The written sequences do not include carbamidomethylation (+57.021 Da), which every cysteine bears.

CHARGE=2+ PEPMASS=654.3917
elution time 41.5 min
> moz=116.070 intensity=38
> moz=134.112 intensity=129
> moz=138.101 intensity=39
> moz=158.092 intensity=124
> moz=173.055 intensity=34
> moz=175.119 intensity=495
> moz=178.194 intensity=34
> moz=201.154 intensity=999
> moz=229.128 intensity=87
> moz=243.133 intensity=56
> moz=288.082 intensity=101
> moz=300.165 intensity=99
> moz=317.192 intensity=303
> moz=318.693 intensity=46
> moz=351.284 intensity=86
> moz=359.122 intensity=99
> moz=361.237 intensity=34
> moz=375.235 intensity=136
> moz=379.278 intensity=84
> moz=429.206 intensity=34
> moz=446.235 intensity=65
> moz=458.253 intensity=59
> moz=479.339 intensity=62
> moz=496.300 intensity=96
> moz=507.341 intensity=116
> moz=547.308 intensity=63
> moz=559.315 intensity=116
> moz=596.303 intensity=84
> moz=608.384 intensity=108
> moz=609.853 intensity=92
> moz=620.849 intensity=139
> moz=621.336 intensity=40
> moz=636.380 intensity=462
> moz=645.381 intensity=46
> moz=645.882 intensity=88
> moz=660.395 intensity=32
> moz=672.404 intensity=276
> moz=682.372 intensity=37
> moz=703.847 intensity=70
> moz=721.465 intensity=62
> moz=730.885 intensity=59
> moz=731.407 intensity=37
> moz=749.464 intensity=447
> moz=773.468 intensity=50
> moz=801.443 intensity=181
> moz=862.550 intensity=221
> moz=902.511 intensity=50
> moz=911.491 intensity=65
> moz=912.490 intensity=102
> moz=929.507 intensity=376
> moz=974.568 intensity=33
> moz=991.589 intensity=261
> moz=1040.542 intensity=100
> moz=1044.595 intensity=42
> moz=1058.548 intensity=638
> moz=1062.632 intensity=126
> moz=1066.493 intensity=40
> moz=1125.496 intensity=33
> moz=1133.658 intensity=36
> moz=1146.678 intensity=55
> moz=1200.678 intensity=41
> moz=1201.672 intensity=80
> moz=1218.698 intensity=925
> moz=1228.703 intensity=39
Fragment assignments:
y1-NH3: 158.092
y1: 175.119
y2-NH3: 229.128
int. EL: 243.133
y3-NH3: 300.165
y3: 317.192
b5++: 318.693
a3: 351.284
b6++: 375.235
b3: 379.278
y4-NH3: 429.206
y4: 446.235
a4: 479.339
b8++: 496.300
b4: 507.341
y5: 559.315
a5: 608.384
y10++: 609.853
b5: 636.380
precursor-H2O++: 645.381
precursor-NH3++: 645.882
y6: 672.404
a6: 721.465
b6: 749.464
y7: 801.443
b7: 862.550
y8-H2O: 911.491
y8: 929.507
b8-NH3: 974.568
b8: 991.589
y9-H2O: 1040.542
y9: 1058.548
b9: 1062.632
b10: 1133.658
y10-H2O: 1200.678
y10-NH3: 1201.672
y10: 1218.698
ID: (me2+4)-GK(me2+4)EQELLEAAR (90%)
PTMs: a deuterated dimethyl label on the N-terminus and a deuterated dimethyl label on K2 | Calculated monoisotopic mass: 1306.7696 Da | Precursor error: -0.6 ppm | Bond coverage: 10 of 10 | Precursor neutral mass: 1306.769 Da

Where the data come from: Source species: Mus musculus. The sample: strain: C57BL/6; material: primary cortical neurons (embryonic, 7 days in vitro); medium: neurobasal medium with B27; extract: N-terminal peptide enrichment (TAILS); fraction: fraction 2. Protease for the digest: trypsin. Fragmentation by HCD; spectra measured on LTQ Orbitrap.